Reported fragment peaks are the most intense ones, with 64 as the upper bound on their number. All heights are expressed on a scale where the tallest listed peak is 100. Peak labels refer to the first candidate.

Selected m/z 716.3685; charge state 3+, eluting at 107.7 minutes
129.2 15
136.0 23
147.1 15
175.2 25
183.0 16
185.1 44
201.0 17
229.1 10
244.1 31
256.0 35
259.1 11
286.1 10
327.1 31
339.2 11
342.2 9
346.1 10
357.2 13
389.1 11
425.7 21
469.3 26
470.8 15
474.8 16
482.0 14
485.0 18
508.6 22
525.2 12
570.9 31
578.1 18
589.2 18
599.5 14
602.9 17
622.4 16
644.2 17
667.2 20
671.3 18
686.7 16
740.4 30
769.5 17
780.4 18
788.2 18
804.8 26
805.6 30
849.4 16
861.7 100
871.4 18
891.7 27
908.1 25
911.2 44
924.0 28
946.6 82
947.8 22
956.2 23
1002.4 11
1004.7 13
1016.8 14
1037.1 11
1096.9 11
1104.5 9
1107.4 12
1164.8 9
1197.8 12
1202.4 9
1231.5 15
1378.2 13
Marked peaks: 175.2 y1+ | 589.2 y5+ | 849.4 y7+ | 525.2 y9++ | 602.9 y10++ | 667.2 y11++ | 740.4 y12++ | 804.8 y13++ | 861.7 y14++ | 911.2 y15++ | 946.6 y16++ | 185.1 b2+ | 256.0 b3+ | 327.1 b4+
Proposed sequence: (+42.01)-AAAAVIEFQRAQEMLVSDR, very strong
Modifications: acetylation on the N-terminus | Formula: C92H151N27O30S | Precursor mass error: -0.2 ppm | Backbone bonds with an ion: 12 of 18 | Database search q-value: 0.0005 | Observed mass: 2146.084 Da

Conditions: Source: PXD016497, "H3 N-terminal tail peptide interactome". Origin (species): Xenopus laevis. Conditions of this sample: material: egg extract; extract: biotinylated H3.3 N-terminal tail peptide pull-down, streptavidin beads. Protease for the digest: trypsin. Instrument: Orbitrap Fusion; fragmentation: HCD. Low-resolution MS/MS; allow 0.5 m/z on fragment masses.